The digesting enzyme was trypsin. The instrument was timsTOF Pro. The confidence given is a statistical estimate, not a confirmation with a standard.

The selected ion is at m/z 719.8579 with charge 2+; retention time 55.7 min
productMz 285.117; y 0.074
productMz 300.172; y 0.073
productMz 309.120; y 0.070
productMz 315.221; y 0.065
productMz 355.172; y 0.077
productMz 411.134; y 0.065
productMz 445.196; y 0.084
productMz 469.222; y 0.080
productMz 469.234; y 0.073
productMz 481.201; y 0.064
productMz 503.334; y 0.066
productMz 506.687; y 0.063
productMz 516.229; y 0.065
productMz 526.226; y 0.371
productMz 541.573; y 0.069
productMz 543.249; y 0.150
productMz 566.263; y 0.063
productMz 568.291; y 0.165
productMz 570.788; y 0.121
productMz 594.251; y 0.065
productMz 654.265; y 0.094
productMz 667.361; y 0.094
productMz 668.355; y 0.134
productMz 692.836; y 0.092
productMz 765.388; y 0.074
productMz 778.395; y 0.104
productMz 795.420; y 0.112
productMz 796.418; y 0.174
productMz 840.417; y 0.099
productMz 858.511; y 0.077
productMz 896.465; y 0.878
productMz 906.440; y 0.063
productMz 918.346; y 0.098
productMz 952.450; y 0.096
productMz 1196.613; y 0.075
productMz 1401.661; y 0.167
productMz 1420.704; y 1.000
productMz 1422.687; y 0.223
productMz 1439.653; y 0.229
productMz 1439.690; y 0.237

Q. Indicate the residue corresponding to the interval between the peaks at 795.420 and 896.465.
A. The gap amounts to 101.045; the matching residue is threonine (T) at residue mass 101.048.

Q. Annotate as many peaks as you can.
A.
mz,ion
469.222,y3
568.291,y4
667.361,y5
795.420,y6
896.465,y7
1196.613,y10
543.249,b5
778.395,y6-NH3
526.226,b5-NH3

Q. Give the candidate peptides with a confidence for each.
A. QNSNVTQVVMYR
Probability correct: 0.99
Also possible: nothing close

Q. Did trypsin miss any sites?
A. None were missed.

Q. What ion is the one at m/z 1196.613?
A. The m/z 1196.613 peak is y10, meaning the last 10 residues (SNVTQVVMYR), charge 1+.

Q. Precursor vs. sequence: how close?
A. Theory gives m/z 719.8590; the error is then -1.5 ppm.

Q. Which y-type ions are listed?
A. y3, y4, y5, y6, y7 and y10.